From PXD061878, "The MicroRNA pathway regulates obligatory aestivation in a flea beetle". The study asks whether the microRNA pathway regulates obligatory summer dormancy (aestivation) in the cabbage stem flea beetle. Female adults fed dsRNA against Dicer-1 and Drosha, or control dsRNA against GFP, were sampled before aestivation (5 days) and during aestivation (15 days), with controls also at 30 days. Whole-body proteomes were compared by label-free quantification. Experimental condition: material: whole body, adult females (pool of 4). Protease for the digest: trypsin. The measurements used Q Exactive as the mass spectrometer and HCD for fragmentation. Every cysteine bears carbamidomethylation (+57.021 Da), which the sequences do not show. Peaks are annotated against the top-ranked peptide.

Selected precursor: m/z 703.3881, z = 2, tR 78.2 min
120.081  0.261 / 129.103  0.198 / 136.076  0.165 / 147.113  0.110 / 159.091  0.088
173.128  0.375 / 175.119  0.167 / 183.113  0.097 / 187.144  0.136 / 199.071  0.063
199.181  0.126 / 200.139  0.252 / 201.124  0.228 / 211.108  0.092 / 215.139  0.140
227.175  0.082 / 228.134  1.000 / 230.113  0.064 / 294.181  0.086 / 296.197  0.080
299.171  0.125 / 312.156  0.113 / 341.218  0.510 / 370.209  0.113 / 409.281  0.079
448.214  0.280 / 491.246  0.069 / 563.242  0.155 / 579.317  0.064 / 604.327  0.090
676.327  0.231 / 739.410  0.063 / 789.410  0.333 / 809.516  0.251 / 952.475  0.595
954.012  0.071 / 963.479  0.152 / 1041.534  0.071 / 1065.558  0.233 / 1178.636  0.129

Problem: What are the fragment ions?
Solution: 136.076 -> immonium Y, 175.119 -> y1, 199.181 -> int LL-CO, 200.139 -> a2, 211.108 -> b2-NH3, 227.175 -> int LL, 228.134 -> b2, 341.218 -> b3, 448.214 -> y4, 563.242 -> y5, 676.327 -> y6, 789.410 -> y7, 952.475 -> y8, 1065.558 -> y9, 1178.636 -> y10

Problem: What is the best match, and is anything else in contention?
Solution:
* LNLLYLLDGTDR: 99%

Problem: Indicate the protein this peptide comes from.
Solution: Uncharacterized protein (PSYICH_LOCUS6088, A0A9P0CV56), residues 48 to 59.

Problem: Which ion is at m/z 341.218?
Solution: m/z: 341.218 | Ion: b3 | Description: the first 3 residues (LNL), charge 1+

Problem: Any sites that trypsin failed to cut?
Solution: There are none.

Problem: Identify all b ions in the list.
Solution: b2 and b3.